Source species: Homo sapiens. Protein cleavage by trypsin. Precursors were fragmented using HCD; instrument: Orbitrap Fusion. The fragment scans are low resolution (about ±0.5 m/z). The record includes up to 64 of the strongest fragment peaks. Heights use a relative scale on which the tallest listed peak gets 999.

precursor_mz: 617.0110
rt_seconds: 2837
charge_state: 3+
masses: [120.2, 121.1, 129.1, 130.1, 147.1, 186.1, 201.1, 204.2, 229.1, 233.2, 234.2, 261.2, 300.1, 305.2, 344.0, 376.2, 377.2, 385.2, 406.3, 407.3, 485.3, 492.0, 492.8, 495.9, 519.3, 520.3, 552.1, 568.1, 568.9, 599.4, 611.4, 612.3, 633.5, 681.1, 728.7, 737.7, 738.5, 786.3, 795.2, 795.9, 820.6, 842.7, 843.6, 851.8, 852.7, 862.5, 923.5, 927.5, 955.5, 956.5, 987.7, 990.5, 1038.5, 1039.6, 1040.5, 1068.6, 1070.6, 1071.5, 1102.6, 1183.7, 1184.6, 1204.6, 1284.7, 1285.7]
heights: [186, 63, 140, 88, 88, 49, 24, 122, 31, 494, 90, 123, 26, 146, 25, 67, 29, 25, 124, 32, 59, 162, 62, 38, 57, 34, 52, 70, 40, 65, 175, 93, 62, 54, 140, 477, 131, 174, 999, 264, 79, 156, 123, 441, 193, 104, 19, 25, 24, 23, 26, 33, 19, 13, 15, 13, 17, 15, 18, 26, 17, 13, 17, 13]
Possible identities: {"FLDIRLTKDNNLTTGK": "almost certain"}
Matched intensity: 65%; Protein's organism: Homo sapiens; Precursor neutral mass: 1848.011 Da
What each peak is: 147.1 -> y1, 204.2 -> y2, 305.2 -> y3, 406.3 -> y4, 519.3 -> y5, 633.5 -> y6, 862.5 -> y8, 990.5 -> y9, 495.9 -> y9^2+, 1204.6 -> y11, 681.1 -> y12^2+, 737.7 -> y13^2+, 492.0 -> y13^3+, 795.2 -> y14^2+, 851.8 -> y15^2+, 261.2 -> b2, 376.2 -> b3, 987.7 -> b8, 1102.6 -> b9, 552.1 -> b9^2+, 129.1 -> y1-H2O, 186.1 -> y2-H2O, 728.7 -> y13-H2O^2+, 485.3 -> b8-H2O^2+, 233.2 -> a2, 611.4 -> precursor-H2O^3+, 407.3 -> y4 isotope